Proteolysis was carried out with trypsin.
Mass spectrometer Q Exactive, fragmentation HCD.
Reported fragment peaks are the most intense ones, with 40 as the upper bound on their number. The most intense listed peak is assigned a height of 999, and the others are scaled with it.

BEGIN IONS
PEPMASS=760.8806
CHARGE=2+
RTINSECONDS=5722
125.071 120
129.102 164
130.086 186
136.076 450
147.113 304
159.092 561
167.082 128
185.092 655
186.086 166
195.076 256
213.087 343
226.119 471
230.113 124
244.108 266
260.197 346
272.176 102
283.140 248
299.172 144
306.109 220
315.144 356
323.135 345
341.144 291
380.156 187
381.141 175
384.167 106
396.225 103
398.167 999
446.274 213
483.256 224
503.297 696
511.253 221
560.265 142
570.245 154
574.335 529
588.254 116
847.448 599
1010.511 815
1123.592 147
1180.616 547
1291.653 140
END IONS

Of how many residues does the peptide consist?
13 residues long.

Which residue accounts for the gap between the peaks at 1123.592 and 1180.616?
The residue matching the gap of 57.024 is glycine (G), residue mass 57.021.

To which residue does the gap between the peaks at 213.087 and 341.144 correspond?
Between the peaks lies a gap of 128.057, matching glutamine (Q), for which the residue mass is 128.059.

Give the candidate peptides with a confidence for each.
DPQGIYSWAGWIK [almost certain, 99%]

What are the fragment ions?
| m/z | ion |
|---|---|
| 147.11 | y1+ |
| 260.20 | y2+ |
| 446.27 | y3+ |
| 503.30 | y4+ |
| 574.34 | y5+ |
| 847.45 | y7+ |
| 1010.51 | y8+ |
| 1123.59 | y9+ |
| 1180.62 | y10+ |
| 213.09 | b2+ |
| 341.14 | b3+ |
| 398.17 | b4+ |
| 511.25 | b5+ |
| 129.10 | y1-H2O+ |
| 130.09 | y1-NH3+ |
| 1291.65 | y11-NH3+ |
| 195.08 | b2-H2O+ |
| 323.14 | b3-H2O+ |
| 380.16 | b4-H2O+ |
| 381.14 | b4-NH3+ |
| 185.09 | a2+ |
| 483.26 | a5+ |
| 186.09 | internal QG |
| 226.12 | internal PQ |
| 244.11 | internal GW |
| 283.14 | internal PQG |
| 299.17 | internal QGI |
| 315.14 | internal WAG |
| 396.23 | internal PQGI |
| 136.08 | imm Y |
| 159.09 | imm W |